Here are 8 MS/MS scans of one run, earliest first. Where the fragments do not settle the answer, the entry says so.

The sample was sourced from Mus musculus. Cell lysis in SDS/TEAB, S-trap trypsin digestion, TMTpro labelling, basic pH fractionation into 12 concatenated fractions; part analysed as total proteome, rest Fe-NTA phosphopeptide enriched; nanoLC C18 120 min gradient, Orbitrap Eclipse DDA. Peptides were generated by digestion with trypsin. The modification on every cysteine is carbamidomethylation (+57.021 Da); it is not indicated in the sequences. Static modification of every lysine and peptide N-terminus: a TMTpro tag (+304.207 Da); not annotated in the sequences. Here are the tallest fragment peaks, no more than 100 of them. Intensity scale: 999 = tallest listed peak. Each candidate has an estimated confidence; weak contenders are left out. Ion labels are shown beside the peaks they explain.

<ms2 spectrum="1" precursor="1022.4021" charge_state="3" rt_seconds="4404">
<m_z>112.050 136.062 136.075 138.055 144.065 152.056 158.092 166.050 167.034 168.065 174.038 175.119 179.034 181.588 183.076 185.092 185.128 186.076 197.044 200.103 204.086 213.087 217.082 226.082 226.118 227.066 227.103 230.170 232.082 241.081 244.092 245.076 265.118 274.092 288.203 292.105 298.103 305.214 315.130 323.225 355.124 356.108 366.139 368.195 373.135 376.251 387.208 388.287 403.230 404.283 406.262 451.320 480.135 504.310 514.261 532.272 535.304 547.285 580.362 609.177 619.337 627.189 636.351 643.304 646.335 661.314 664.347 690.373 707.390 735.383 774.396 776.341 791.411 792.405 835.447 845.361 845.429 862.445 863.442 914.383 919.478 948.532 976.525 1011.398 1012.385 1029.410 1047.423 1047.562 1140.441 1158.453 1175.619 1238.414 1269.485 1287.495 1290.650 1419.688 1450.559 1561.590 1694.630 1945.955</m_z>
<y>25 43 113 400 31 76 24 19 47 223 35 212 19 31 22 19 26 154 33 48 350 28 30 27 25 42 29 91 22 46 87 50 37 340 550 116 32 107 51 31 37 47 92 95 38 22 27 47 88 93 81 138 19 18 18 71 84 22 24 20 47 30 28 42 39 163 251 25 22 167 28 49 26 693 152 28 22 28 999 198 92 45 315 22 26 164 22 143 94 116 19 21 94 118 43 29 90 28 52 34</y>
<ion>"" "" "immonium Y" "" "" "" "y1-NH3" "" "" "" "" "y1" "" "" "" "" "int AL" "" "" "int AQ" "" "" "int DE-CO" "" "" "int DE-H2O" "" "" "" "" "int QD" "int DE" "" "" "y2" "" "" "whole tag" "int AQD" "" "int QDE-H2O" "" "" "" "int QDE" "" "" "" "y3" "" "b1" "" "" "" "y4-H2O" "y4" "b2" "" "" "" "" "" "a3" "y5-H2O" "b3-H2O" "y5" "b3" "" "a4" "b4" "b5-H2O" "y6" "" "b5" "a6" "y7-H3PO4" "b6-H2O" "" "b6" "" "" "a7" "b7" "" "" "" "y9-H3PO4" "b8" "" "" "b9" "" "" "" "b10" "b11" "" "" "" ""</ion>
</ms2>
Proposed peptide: TEEAGALAQDEY[+79.9663]EEDSS[+79.9663]DEEDIR [uncertain]; alternatively TEEAGALAQDEY[+79.9663]EEDS[+79.9663]SDEEDIR [outside chance]; alternatively TEEAGALAQDEYEEDS[+79.9663]S[+79.9663]DEEDIR [outside chance]
These differ only in where the modification sits.
Protein's organism: Mus musculus

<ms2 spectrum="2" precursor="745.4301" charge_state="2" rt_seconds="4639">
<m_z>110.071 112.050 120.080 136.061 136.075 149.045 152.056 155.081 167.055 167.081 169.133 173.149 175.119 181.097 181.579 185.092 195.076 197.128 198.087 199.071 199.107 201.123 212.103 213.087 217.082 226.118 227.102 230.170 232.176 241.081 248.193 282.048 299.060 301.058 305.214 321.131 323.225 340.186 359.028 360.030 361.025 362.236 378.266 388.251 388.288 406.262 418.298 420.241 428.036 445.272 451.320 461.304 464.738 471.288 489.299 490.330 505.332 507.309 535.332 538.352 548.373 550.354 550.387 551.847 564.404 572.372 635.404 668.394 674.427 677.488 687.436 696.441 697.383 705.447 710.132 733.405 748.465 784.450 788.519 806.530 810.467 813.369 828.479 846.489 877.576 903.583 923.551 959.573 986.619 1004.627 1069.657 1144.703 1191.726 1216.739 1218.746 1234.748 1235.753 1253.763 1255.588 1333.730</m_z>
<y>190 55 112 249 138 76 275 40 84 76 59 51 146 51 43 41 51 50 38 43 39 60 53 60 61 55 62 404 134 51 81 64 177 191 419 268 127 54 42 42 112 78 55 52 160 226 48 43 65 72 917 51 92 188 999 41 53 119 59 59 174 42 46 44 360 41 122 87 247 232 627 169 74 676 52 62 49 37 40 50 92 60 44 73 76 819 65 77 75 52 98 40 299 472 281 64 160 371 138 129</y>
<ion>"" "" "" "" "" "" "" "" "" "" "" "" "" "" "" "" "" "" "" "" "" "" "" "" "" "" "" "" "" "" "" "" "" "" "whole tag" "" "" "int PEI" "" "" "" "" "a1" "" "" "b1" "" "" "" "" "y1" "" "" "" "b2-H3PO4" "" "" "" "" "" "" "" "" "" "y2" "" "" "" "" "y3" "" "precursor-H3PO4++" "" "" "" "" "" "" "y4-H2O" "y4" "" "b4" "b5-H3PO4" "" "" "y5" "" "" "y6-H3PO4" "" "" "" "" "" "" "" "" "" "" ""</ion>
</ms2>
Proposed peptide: TT[+79.9663]PEIIK [secure]
Modifications: phosphorylation on T2
Cleavages seen: 6 of 6
Protein's organism: Mus musculus

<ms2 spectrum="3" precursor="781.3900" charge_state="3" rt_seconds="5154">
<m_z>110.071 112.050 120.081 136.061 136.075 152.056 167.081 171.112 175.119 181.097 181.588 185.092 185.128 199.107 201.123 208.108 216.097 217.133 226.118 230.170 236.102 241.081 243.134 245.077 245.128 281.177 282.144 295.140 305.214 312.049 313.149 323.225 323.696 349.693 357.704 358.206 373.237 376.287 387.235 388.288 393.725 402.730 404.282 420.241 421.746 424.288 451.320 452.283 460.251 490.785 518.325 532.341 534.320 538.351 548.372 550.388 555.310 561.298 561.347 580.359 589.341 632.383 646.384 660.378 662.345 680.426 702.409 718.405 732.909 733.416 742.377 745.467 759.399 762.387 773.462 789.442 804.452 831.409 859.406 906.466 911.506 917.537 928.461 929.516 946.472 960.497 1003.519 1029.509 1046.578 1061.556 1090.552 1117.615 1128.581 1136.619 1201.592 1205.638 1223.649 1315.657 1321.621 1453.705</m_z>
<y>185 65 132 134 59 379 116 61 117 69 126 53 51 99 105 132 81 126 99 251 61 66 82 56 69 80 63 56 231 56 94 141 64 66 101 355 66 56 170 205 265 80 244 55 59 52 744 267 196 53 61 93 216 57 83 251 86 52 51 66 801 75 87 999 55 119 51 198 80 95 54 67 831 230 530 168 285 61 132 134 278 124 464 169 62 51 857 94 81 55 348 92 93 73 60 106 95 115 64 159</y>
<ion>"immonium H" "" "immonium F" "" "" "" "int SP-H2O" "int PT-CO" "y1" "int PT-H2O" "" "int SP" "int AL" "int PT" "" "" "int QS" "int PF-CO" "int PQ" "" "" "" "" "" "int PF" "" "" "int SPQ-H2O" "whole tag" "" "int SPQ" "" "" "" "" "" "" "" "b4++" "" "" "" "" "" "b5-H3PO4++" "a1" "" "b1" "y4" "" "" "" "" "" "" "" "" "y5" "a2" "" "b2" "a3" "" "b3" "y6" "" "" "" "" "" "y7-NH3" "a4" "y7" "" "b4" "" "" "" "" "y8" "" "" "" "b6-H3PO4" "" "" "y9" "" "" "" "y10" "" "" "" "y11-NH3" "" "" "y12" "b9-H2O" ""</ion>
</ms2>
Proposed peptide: FHALS[+79.9663]SPQSPFPTTPTSR [favoured]; alternatively FHALSS[+79.9663]PQSPFPTTPTSR [outside chance]
These differ only in where the modification sits.
Protein's organism: Mus musculus

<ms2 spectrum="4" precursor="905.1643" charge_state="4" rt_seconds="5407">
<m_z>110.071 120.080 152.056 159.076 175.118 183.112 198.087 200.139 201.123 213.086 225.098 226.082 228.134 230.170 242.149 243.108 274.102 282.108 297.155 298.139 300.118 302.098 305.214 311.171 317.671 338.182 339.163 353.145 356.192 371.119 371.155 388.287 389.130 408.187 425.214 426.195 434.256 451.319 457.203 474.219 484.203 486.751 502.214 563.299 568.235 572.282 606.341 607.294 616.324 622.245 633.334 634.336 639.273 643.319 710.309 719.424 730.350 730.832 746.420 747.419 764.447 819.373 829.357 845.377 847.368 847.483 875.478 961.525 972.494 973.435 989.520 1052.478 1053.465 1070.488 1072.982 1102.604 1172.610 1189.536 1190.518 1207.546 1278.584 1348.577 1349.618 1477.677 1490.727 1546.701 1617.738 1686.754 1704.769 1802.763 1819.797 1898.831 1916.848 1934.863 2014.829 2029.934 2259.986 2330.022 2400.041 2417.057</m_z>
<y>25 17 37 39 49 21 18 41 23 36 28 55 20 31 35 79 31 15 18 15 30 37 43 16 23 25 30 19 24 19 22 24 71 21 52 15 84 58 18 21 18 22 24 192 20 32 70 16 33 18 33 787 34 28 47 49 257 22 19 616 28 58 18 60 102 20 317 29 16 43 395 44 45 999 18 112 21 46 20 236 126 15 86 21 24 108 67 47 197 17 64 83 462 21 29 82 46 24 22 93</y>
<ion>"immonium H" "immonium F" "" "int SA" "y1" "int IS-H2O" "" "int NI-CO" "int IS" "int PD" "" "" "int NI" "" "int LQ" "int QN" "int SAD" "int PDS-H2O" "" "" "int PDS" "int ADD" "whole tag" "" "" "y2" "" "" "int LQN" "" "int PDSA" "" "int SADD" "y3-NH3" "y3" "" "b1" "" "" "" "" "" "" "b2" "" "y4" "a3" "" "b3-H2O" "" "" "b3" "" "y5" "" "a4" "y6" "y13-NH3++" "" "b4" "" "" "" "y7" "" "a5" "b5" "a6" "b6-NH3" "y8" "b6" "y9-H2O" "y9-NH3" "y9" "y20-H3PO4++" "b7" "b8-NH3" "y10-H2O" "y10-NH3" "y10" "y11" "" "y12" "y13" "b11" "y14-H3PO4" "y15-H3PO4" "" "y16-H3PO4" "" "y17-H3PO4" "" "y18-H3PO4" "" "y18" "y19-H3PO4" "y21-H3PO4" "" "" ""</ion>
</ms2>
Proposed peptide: EEALQNISADDLPDSAS[+79.9663]QAAHPQDSAFSYR [probable]
Modifications: phosphorylation on S17
Cleavages seen: 22 of 29
Protein's organism: Mus musculus

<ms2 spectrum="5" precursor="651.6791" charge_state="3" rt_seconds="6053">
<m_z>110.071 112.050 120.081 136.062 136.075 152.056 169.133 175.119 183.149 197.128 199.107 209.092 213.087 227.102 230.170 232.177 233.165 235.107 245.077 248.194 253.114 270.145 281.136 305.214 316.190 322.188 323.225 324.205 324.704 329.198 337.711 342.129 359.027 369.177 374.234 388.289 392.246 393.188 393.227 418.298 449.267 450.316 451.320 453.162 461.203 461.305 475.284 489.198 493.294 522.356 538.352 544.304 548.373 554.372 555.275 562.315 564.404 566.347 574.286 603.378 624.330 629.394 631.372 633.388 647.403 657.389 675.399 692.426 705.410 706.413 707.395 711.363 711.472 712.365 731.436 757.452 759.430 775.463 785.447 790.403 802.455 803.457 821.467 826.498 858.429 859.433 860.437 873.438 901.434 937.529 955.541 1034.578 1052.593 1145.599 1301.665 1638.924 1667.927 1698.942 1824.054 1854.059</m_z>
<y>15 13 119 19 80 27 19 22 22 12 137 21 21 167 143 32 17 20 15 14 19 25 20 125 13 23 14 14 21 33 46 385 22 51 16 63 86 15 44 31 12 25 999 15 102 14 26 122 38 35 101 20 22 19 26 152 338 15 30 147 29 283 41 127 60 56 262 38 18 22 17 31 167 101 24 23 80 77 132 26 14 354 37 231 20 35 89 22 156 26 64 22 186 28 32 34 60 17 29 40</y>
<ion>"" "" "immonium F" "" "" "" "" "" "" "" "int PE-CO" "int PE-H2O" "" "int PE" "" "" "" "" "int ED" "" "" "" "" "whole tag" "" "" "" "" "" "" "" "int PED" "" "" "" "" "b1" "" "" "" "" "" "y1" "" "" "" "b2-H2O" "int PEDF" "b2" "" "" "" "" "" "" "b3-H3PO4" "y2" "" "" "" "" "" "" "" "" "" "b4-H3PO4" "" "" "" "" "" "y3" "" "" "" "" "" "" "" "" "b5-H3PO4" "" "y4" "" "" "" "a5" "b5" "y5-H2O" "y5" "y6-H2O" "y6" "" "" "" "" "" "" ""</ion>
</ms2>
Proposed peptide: STS[+79.9663]LQPEDFIK [secure]
Modifications: phosphorylation on S3
Cleavages seen: 8 of 10
Protein's organism: Mus musculus

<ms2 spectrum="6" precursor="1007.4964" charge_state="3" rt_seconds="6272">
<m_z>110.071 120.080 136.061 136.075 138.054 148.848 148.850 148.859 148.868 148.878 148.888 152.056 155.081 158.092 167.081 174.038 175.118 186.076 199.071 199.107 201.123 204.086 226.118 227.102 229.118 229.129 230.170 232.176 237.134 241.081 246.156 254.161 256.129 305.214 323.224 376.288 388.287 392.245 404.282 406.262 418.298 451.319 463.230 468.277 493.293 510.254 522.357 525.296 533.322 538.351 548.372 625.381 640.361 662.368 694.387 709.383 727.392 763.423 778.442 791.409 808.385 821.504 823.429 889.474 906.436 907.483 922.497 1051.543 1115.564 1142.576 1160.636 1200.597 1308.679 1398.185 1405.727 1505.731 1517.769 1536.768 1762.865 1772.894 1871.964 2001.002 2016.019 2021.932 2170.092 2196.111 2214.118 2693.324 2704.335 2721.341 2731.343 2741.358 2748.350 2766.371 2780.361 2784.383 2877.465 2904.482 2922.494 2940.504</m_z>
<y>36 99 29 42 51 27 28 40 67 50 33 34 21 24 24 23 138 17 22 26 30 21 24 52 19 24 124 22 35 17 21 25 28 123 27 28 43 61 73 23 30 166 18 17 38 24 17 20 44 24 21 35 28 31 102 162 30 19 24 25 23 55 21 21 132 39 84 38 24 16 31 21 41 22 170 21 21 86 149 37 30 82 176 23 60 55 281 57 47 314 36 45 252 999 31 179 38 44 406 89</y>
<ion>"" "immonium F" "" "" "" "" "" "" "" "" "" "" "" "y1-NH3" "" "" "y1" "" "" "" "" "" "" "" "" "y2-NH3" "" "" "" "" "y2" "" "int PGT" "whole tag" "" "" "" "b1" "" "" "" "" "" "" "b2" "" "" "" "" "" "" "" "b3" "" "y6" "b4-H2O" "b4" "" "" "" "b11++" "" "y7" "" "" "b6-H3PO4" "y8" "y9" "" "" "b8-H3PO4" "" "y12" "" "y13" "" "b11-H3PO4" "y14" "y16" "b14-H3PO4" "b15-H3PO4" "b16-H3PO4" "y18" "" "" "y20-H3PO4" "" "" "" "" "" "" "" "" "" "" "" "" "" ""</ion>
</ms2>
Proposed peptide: STFSPT[+79.9663]PRPEMPGTVEVESTFLAR [favoured]; alternatively STFS[+79.9663]PTPRPEMPGTVEVESTFLAR [outside chance]
These differ only in where the modification sits.
Protein's organism: Mus musculus

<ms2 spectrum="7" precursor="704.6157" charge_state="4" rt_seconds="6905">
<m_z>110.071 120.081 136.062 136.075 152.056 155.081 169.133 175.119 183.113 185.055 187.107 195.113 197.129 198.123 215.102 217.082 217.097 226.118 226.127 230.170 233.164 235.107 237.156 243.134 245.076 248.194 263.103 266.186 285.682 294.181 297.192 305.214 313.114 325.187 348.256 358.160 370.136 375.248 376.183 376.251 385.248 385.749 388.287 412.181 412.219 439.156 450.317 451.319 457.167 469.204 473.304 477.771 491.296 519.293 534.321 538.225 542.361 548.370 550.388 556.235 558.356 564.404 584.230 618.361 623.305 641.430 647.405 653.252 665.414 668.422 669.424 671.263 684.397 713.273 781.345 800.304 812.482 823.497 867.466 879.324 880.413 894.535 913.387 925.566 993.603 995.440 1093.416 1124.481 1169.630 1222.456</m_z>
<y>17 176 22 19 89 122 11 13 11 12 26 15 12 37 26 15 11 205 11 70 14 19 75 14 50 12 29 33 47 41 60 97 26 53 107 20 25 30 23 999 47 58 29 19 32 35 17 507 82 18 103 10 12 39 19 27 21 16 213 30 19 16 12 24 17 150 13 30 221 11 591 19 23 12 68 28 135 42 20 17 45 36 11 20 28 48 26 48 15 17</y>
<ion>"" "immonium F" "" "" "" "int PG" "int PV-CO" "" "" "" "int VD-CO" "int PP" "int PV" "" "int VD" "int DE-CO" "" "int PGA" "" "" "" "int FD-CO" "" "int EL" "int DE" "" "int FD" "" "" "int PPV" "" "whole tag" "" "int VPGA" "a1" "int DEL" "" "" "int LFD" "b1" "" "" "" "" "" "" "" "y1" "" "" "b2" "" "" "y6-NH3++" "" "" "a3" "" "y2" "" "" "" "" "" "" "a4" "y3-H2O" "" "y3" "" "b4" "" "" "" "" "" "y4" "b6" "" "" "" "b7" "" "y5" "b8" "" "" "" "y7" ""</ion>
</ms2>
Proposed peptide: APPVPGAVS[+79.9663]GGSGEVDELFDVK [uncertain]; alternatively APPVPGAVSGGS[+79.9663]GEVDELFDVK [uncertain]
These differ only in where the modification sits.
Protein's organism: Mus musculus

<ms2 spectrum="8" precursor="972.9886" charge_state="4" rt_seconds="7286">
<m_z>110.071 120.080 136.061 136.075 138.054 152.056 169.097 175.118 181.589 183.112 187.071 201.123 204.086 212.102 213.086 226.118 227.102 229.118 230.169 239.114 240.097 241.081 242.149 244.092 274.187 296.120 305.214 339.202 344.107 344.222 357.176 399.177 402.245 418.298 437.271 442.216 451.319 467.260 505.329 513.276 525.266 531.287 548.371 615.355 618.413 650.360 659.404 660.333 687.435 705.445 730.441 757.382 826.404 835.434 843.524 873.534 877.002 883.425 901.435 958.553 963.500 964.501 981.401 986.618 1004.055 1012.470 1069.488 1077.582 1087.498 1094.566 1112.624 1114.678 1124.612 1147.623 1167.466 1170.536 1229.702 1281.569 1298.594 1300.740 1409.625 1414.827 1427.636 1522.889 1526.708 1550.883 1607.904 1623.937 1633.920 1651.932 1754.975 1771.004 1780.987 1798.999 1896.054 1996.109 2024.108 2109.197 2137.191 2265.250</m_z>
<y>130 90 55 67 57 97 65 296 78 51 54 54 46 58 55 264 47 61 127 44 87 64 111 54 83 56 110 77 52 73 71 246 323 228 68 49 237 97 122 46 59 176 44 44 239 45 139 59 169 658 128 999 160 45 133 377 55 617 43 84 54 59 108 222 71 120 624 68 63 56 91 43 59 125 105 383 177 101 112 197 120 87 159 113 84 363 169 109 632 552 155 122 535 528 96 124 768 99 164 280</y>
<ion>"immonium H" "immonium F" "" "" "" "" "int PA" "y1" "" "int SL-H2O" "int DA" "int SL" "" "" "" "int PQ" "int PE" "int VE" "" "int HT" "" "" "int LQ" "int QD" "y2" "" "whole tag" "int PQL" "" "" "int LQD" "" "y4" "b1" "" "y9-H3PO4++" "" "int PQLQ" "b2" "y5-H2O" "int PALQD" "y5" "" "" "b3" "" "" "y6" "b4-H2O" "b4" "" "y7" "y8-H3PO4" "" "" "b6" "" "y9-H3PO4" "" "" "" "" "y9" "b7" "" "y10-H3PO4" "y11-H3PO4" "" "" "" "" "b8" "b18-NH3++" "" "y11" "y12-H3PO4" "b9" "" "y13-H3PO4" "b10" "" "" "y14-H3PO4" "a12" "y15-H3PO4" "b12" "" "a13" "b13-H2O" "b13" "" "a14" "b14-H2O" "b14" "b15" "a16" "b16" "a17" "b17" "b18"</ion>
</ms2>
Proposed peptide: LSLSPALQDALHTFPQLQVEQTGEGS[+79.9663]PEEGAVR [secure]
Modifications: phosphorylation on S26
Cleavages seen: 24 of 32
Protein's organism: Mus musculus